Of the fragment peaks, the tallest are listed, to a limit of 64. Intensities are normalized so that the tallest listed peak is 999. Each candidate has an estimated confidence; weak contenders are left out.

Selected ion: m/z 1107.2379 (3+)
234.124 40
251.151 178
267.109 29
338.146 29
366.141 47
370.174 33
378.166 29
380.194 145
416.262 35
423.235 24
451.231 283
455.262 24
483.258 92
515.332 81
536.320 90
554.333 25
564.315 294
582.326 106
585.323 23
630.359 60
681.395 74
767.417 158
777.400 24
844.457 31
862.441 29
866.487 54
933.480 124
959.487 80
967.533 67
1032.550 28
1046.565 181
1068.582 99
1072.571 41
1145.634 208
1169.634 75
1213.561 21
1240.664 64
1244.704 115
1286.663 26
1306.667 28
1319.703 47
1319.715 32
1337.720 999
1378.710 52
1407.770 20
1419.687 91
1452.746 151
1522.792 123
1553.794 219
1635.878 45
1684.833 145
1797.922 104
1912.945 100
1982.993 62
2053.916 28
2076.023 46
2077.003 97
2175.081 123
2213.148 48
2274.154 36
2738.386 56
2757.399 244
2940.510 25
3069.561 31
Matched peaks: y3 +LQR 416.262; y4 +V 515.332; y5 +D 630.359; y6 +H 767.417; y7 +V 866.487; y8 +T 967.533; y9 +T 1068.582; y10 +T 1169.634; y10(2+) 585.323; y11 +A 1240.664; y12 +P 1337.720; y13 +D 1452.746; y14 +T 1553.794; y14(2+) 777.400; y15 +M 1684.833; y16 +L 1797.922; y17 +D 1912.945; y18 +Y 2076.023; y19 +V 2175.081; y20 +V 2274.154; y24(2+) 1286.663; y26(2+) +PS 1378.710; y28 +AL 2940.510; y29 +E 3069.561; b2 +IH 251.151; b3 +E 380.194; b4 +A 451.231; b5 +L 564.315; b9 862.441; b10 +A 933.480; b11 +L 1046.565; b12 +V 1145.634; b13 +V 1244.704; b14 +Y 1407.770; b15 +D 1522.792; b16 +L 1635.878; b19 +MTD 1982.993; y12-H2O 1319.703; y26-H2O 2738.386; a4 423.235; a5 536.320; HE internal 267.109; HEA internal 338.146; PSGGA internal 370.174; VYD internal 378.166; PSGGAL internal 483.258
Possible identities:
#1 IHEALPSGGALVVYDLMTDPATTTVHDVLQR: 0.99
Modifications: none; Formula: C146H235N39O47S; Mass error: +0.0 ppm; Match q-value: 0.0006; Protein: Demethylspheroidene O-methyltransferase (crtF1, A0ABY3YU44); Protein positions: 265-295; Taxon: Streptomyces rimosus; Measured neutral mass: 3318.692 Da; Stretches of unproven order: I1-H2, P6-S7, L29-R31

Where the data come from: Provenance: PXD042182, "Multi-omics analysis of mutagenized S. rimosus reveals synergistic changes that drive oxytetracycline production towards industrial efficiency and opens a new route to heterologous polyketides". This sample is of Streptomyces rimosus subsp. rimosus origin. Conditions of this sample: material: cells. Proteins were subjected to digestion with trypsin. For these measurements the instrument was Q Exactive HF. Fragments with a clear isotope pattern were recalculated as singly charged ions.